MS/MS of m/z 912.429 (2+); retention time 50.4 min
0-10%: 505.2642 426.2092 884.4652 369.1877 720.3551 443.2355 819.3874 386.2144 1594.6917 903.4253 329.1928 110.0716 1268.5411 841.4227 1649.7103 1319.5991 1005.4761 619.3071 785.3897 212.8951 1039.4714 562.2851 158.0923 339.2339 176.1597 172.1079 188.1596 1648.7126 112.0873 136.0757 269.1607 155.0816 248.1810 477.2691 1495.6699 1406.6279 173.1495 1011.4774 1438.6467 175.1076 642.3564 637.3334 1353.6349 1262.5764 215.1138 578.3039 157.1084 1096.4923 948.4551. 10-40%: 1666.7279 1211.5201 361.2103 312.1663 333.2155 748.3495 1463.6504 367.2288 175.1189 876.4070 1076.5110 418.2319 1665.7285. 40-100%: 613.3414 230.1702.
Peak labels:
* 175.1189 = y1 +R
* 329.1928 = y3 +PG
* 386.2144 = y4 +G
* 443.2355 = y5 +G
* 613.3414 = y7 +GL
* 785.3897 = y9 +GD
* 948.4551 = y10 +Y
* 1005.4761 = y11 +G
* 1076.5110 = y12 +A
* 1262.5764 = y14 +GE
* 1319.5991 = y15 +G
* 1406.6279 = y16 +S
* 1463.6504 = y17 +G
* 361.2103 = b1 +(+229.16)-M
* 418.2319 = b2 +G
* 505.2642 = b3 +S
* 562.2851 = b4 +G
* 619.3071 = b5 +G
* 748.3495 = b6 +E
* 819.3874 = b7 +A
* 876.4070 = b8 +G
* 1039.4714 = b9 +Y
* 1096.4923 = b10 +G
* 1211.5201 = b11 +D
* 1268.5411 = b12 +G
* 1438.6467 = b14 +LG
* 1495.6699 = b15 +G
* 157.1084 = y1-H2O
* 158.0923 = y1-NH3
* 215.1138 = y2-NH3
* 312.1663 = y3-NH3
* 369.1877 = y4-NH3
* 426.2092 = y5-NH3
* 333.2155 = a1
* 477.2691 = a3
* 720.3551 = a6
* 1011.4774 = a9
* 903.4253 = prec-H2O^2+
* 155.0816 = internal GP
* 112.0873 = immonium R-NH3
* 136.0757 = immonium Y
* 230.1702 = cleaved tag
Possible identities:
* (+229.16)-MGSGGEAGYGDGLGGPGR (high)
Mods: a TMT 6/10/11-plex tag on the N-terminus; Formula: C72[13C]4H119N22[15N]O27S; Theoretical neutral mass: 1822.8471 Da; Backbone bonds with an ion: 16 of 17; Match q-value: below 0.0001; Neutral mass: 1822.843 Da; Order not fixed by the main ion series: P16-G17

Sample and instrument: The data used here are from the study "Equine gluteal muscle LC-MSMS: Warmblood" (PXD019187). Organism(s): Equus caballus. Snap-frozen gluteal muscle in RIPA buffer; FASP trypsin digest; C18 desalting; TMT10 labelling, pooled; OFFGEL fractionation into 12 fractions; EASY-nLC 1200 C18 nano-LC; Q Exactive HF-X, top 20 HCD. Experimental condition: strain: Warmblood; material: gluteus medius muscle; mixed groups: myofibrillar myopathy and control horses in one TMT10 set; extract: RIPA buffer protein extract, tryptic peptides. Digestion protease: trypsin.